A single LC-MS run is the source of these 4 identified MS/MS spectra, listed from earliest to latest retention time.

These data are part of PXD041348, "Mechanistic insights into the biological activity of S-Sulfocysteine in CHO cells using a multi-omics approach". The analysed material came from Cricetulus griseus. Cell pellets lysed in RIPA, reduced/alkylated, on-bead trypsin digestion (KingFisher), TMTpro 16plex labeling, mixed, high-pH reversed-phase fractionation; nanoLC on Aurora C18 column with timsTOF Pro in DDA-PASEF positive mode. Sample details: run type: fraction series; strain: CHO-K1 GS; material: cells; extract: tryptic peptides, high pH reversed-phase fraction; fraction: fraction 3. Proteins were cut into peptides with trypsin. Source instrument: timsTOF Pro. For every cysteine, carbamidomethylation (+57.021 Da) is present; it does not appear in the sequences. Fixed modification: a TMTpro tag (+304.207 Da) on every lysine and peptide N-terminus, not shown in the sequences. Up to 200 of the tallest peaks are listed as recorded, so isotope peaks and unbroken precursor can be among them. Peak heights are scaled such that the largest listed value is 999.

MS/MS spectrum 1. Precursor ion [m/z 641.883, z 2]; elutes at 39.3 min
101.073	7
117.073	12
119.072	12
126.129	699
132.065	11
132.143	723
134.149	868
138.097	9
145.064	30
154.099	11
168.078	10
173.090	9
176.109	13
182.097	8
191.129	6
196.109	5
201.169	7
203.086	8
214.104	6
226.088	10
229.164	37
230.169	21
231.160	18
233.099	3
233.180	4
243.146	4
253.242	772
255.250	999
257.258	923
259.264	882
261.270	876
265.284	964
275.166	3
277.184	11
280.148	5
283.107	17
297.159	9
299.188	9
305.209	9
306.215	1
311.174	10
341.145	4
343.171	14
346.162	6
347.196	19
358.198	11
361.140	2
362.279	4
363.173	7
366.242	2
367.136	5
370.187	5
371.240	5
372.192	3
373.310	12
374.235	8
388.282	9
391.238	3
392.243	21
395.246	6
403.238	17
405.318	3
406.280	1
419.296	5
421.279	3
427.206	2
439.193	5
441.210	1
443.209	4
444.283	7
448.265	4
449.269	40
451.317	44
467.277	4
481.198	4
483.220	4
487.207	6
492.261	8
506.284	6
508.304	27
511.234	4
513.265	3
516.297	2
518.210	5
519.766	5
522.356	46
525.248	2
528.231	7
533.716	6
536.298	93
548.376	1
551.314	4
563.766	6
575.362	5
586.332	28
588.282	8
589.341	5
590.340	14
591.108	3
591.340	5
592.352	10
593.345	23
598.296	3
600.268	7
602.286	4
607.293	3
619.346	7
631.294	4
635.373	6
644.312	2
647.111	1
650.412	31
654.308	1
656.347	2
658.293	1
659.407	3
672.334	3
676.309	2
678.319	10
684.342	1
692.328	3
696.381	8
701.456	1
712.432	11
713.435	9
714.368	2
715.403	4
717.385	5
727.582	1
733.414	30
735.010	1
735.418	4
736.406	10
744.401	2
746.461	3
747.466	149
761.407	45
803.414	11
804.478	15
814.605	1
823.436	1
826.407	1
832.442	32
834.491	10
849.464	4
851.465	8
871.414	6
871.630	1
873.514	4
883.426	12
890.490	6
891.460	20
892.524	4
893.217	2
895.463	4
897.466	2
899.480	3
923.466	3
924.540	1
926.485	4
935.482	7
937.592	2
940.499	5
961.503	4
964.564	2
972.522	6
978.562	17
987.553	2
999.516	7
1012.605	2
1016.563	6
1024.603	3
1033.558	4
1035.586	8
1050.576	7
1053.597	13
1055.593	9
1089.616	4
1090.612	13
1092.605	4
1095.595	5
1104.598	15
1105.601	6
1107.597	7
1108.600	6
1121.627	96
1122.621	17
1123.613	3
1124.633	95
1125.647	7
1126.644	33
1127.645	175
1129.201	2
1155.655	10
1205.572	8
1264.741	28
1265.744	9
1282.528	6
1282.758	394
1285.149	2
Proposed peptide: SGSPQAK
Confidence in the match: 90%
Chemical formula: C43[13C]14H97N11[15N]4O17
Intensity explained: 32%
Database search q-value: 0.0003
Fragment assignments: 126.13 tag reporter; 132.14 tag reporter; 134.15 tag reporter; 374.24 y_4++; 392.24 b_1+; 449.27 b_2+; 451.32 y_1+; 508.30 a_3+; 522.36 y_2+; 536.30 b_3+; 650.41 y_3+; 733.41 a_5+; 747.47 y_4+; 761.41 b_5+; 832.44 b_6+; 834.49 y_5+; 873.51 y_6-H2O+; 1282.76 parent+

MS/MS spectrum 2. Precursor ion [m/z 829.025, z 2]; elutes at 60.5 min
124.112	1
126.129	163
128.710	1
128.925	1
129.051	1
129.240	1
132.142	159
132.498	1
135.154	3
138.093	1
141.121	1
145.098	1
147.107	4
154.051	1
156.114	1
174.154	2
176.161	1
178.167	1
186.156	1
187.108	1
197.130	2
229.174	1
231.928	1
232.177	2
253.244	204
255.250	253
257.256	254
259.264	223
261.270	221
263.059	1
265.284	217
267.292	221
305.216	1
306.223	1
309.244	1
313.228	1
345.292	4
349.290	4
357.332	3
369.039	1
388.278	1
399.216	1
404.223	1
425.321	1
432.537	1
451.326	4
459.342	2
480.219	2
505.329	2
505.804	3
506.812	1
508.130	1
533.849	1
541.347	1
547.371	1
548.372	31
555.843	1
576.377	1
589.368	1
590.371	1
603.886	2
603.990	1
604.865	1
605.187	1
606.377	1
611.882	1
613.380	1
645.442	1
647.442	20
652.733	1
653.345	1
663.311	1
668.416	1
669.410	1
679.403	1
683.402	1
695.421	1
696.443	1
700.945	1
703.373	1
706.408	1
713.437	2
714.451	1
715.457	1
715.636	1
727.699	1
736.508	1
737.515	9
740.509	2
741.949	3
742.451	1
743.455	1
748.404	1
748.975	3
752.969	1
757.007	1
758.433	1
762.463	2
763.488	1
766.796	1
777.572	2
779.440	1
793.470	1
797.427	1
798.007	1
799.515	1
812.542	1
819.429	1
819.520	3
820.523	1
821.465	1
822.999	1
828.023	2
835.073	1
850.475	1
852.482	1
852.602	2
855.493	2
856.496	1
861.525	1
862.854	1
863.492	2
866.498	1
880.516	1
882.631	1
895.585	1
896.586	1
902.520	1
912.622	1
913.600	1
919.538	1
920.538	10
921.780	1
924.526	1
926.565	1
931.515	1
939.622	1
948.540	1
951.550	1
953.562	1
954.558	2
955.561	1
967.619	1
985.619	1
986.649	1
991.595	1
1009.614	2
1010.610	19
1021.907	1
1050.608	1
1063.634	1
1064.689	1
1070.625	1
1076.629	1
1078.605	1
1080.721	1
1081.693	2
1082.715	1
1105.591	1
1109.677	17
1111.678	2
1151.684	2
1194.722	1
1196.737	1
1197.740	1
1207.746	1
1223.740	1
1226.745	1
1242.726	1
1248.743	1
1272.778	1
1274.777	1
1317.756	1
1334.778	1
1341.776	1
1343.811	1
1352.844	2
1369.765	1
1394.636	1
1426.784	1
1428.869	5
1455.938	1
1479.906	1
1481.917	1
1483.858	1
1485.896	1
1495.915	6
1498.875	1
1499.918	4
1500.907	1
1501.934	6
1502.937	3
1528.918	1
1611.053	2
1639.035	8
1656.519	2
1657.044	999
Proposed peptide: KGTDVPK
Confidence in the match: 90%
Chemical formula: C56[13C]21H132N12[15N]6O20
Intensity explained: 45%
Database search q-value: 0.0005
Fragment assignments: 126.13 tag reporter; 132.14 tag reporter; 135.15 tag reporter; 305.22 tag ion; 451.33 y_1+; 505.80 b_4++; 548.37 y_2+; 647.44 y_3+; 737.52 b_1+; 762.46 y_4+; 895.59 b_3+; 902.52 y_6-H2O+; 920.54 y_6+; 1010.61 b_4+; 1081.69 a_5+; 1109.68 b_5+; 1657.04 parent+

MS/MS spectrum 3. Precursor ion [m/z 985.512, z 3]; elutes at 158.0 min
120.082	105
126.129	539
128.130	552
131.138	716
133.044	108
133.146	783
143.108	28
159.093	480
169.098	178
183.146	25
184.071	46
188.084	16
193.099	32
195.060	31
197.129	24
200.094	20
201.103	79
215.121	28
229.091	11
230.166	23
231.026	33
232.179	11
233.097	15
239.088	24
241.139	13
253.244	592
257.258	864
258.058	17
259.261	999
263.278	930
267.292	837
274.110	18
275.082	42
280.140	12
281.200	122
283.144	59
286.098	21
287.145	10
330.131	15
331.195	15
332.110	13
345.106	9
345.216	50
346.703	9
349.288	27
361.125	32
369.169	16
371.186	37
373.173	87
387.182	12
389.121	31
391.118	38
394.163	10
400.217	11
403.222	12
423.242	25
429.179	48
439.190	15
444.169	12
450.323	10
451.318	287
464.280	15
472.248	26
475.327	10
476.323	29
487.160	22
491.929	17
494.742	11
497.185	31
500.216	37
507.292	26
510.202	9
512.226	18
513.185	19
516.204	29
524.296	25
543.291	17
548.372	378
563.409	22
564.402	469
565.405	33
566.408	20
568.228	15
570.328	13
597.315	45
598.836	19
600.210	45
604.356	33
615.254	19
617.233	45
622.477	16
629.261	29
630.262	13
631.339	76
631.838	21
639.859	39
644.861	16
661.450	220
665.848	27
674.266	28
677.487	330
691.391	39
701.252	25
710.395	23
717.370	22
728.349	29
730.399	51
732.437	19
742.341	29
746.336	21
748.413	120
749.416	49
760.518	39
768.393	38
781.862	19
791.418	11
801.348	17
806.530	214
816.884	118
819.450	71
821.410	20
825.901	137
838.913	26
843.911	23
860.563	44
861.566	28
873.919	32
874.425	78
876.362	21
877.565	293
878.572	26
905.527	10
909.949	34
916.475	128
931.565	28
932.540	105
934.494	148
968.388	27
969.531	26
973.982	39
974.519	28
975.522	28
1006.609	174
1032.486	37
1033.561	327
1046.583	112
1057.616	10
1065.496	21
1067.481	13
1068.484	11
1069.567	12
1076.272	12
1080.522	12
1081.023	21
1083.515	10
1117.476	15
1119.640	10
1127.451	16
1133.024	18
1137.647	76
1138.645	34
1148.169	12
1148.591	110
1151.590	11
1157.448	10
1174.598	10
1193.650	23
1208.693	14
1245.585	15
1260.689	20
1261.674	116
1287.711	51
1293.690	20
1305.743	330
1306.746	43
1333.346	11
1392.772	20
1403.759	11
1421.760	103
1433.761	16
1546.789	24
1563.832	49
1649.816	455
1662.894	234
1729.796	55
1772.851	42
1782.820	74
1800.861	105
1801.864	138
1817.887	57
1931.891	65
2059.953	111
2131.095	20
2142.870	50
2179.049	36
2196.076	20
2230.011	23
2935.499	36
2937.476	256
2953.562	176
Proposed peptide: GIEGSWVDICNNPAMEAEILK
Confidence in the match: 99%
Chemical formula: C117[13C]14H210N28[15N]4O40S2
Intensity explained: 42%
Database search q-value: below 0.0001
Fragment assignments: 126.13 tag reporter; 128.13 tag reporter; 131.14 tag reporter; 133.04 immonium C(cam); 133.15 tag reporter; 159.09 immonium W; 330.13 internal EAE; 389.12 internal CNN; 429.18 internal PAME; 451.32 y_1+; 500.22 internal PAMEA; 564.40 y_2+; 565.41 y_2+ iso1; 566.41 y_2+ iso2; 604.36 b_3+; 629.26 internal PAMEAE; 630.26 internal PAMEAE iso1; 644.86 y_9-NH3++; 677.49 y_3+; 710.40 y_10++; 730.40 b_5-H2O+; 748.41 b_5+; 749.42 b_5+ iso1; 806.53 y_4+; 838.91 y_12-NH3++; 877.57 y_5+; 878.57 y_5+ iso1; 916.48 b_6-H2O+; 934.49 b_6+; 1006.61 y_6+; 1033.56 b_7+; 1119.64 y_7-H2O+; 1137.65 y_7+; 1138.65 y_7+ iso1; 1148.59 b_8+; 1208.69 y_8+; 1261.67 b_9+; 1305.74 y_9+; 1306.75 y_9+ iso1; 1729.80 b_13-NH3+; 1800.86 b_14-NH3+; 1801.86 b_14-NH3+ iso1; 1817.89 b_14+; 1931.89 b_15-NH3+; 2059.95 b_16-H2O+

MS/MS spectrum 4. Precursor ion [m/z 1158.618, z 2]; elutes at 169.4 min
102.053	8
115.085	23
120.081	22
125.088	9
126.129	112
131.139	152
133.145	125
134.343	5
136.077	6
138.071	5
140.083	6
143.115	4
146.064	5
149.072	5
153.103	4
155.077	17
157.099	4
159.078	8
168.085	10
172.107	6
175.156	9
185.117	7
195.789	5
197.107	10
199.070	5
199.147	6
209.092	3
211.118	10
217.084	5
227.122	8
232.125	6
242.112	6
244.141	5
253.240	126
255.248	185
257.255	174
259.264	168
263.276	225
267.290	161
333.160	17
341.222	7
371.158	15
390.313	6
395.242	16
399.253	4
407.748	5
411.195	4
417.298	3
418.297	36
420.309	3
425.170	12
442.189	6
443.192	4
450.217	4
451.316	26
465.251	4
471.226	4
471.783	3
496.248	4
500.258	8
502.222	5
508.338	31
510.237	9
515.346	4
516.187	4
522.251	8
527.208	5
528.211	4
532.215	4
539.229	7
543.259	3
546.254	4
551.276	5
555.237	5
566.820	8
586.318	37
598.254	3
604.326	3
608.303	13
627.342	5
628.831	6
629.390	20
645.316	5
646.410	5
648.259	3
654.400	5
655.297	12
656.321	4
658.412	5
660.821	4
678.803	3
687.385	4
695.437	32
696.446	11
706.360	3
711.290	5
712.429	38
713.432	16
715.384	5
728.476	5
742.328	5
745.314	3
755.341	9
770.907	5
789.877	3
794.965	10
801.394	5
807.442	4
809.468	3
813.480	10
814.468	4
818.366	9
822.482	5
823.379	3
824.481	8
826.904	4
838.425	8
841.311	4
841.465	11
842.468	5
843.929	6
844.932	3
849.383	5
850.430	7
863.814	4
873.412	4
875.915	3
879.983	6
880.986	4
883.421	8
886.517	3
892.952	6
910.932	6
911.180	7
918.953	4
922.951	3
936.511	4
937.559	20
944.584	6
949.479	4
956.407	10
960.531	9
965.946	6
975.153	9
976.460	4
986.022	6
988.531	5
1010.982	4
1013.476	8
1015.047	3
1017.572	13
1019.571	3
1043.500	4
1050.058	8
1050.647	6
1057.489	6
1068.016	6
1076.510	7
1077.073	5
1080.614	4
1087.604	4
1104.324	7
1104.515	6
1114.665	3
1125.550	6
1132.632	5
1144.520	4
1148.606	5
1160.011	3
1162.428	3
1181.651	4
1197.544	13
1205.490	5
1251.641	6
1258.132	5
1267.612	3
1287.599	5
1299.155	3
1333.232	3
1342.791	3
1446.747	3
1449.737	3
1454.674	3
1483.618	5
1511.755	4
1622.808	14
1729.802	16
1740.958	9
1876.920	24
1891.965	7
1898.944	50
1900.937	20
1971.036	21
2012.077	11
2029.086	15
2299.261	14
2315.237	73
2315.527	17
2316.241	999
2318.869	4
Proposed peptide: IPNPDFFEDLEPFK
Confidence in the match: 90%
Chemical formula: C98[13C]14H164N18[15N]4O30
Intensity explained: 16%
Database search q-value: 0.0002
Fragment assignments: 102.05 immonium E; 120.08 immonium F; 126.13 tag reporter; 131.14 tag reporter; 133.15 tag reporter; 418.30 b_1+; 451.32 y_1+; 515.35 b_2+; 629.39 b_3+; 695.44 y_3+; 696.45 y_3+ iso1; 807.44 y_4-NH3+; 824.48 y_4+; 841.47 b_5+; 842.47 b_5+ iso1; 937.56 y_5+; 988.53 b_6+; 1898.94 y_13+